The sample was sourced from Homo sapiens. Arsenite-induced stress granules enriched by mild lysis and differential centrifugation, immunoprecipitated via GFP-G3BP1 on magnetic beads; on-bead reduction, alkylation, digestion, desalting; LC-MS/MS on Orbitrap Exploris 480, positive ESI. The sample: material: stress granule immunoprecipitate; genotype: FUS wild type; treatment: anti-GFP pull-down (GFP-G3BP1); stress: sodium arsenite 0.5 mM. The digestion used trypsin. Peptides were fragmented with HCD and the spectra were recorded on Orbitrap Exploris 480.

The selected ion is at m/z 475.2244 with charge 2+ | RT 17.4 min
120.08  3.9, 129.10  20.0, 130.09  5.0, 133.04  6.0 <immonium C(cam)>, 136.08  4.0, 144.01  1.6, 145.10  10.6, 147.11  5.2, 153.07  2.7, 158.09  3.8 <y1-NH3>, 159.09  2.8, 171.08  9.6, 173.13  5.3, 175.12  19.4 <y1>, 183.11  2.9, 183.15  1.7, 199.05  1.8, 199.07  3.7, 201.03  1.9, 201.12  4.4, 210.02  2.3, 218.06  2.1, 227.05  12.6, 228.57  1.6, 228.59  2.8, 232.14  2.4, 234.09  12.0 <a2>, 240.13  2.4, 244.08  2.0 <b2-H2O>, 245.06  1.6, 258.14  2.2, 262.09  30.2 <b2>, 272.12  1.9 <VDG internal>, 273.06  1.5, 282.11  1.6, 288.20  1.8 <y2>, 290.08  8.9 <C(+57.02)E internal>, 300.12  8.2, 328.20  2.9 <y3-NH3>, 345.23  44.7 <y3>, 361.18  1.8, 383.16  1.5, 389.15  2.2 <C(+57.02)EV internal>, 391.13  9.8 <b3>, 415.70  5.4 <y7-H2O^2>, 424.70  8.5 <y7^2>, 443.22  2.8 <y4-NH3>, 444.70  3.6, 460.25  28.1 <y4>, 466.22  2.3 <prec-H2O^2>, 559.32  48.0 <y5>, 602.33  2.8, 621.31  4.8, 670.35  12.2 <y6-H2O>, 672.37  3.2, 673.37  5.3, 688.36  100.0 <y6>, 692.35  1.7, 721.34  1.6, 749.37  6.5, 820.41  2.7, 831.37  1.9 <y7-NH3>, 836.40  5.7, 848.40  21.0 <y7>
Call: TC(+57.02)EVDGLR - 0.99
Molecular formula: C37H64N12O15S
Theoretical neutral mass: 948.4335 Da
Precursor mass error: +0.8 ppm
Matched intensity: 69%
Bond coverage: 7 of 7
Organism: Homo sapiens
Observed mass: 948.434 Da
Specificity: one end was not made by the enzyme
Stretches of unproven order: none